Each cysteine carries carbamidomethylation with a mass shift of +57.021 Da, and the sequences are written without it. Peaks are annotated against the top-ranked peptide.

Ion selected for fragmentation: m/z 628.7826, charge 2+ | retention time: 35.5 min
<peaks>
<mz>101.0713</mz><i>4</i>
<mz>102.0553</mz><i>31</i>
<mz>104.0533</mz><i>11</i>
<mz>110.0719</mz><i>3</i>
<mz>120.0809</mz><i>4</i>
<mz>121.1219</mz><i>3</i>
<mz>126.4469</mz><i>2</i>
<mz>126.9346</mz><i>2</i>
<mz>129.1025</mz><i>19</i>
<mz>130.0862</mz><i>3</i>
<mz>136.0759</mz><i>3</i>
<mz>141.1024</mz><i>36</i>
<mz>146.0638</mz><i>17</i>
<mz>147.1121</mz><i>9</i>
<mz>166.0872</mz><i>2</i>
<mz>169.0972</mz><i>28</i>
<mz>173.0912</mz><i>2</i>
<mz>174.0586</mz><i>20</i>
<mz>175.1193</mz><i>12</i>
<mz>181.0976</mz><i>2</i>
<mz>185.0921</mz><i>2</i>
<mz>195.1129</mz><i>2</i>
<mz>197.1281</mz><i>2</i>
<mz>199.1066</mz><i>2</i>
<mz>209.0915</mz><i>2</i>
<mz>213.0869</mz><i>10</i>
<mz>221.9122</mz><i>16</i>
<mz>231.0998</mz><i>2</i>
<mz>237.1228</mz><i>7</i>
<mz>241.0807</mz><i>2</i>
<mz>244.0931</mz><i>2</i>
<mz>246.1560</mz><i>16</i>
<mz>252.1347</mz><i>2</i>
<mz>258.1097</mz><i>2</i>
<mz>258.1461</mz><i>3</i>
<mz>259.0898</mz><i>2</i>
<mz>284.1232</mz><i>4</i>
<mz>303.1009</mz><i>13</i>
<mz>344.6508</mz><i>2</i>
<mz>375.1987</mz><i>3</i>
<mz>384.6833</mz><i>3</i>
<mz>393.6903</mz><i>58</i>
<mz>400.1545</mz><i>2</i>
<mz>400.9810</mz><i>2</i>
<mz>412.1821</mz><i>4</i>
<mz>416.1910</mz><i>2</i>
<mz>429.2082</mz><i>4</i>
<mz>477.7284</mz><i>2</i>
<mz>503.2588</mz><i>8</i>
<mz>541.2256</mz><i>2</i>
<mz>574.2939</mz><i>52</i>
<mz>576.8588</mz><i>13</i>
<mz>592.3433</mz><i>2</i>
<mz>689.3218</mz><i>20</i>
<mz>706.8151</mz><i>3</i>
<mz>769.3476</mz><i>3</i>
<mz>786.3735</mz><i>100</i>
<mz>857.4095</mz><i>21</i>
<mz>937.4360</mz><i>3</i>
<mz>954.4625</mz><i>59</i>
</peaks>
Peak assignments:
  101.0713 immonium Q
  102.0553 immonium E
  104.0533 immonium M
  141.1024 PA-CO internal
  146.0638 a1
  169.0972 PA internal
  174.0586 b1
  175.1193 y1
  185.0921 PD-CO internal
  213.0869 PD internal
  246.1560 y2
  258.1097 QE internal
  284.1232 APD internal
  303.1009 b2
  375.1987 y3
  384.6833 y7-H2O^2+
  393.6903 y7^2+
  400.1545 b3
  412.1821 PDAQ internal
  429.2082 y8^2+
  503.2588 y4
  541.2256 PDAQE internal
  574.2939 y5
  689.3218 y6
  769.3476 y7-NH3
  786.3735 y7
  857.4095 y8
  937.4360 y9-NH3
  954.4625 y9
Peptide candidates:
1. [Acetyl]-MEPAPDAQEAR	99%
Molecular formula: C51H81N15O20S; Error: +0.3 ppm; Matched intensity: 82%; Protein match: Smoothelin-like protein 2 (SMTNL2, Q2TAL5); Species: Homo sapiens

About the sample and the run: Organism: Homo sapiens. The sample: material: kidney tissue; method: LC-MS/MS, Q Exactive HF. enzyme=trypsin. MS2 fragmentation method: HCD.